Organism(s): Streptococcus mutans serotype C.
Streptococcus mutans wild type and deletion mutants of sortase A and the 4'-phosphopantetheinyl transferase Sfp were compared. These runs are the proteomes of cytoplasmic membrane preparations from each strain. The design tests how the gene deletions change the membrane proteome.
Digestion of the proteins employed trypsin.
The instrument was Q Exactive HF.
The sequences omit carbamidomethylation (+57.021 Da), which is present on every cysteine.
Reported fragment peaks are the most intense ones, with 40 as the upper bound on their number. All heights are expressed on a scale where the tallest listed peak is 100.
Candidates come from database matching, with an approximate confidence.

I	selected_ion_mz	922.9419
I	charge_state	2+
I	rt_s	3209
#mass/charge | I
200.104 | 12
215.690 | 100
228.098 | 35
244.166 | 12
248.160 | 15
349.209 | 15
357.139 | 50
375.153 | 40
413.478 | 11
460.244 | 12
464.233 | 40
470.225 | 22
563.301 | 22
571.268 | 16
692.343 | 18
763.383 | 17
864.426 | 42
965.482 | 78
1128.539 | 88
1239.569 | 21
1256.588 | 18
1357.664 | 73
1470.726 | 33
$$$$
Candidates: {"SGTELTQYTTAEVDTTK": 0.99}
Mods: none
Molecular formula: C77H125N19O33
Matched intensity: 81%
Precursor neutral mass: 1843.869 Da
Residues the ladder does not order: S1-E4, T16-K17
Assigned peaks:
* 228.10 = b3-18
* 248.16 = y2
* 349.21 = y3
* 357.14 = b4-18
* 375.15 = b4
* 464.23 = y4
* 470.23 = b5-18
* 563.30 = y5
* 571.27 = b6-18
* 692.34 = y6
* 763.38 = y7
* 864.43 = y8
* 965.48 = y9
* 1128.54 = y10
* 1239.57 = y11-17
* 1256.59 = y11
* 1357.66 = y12
* 1470.73 = y13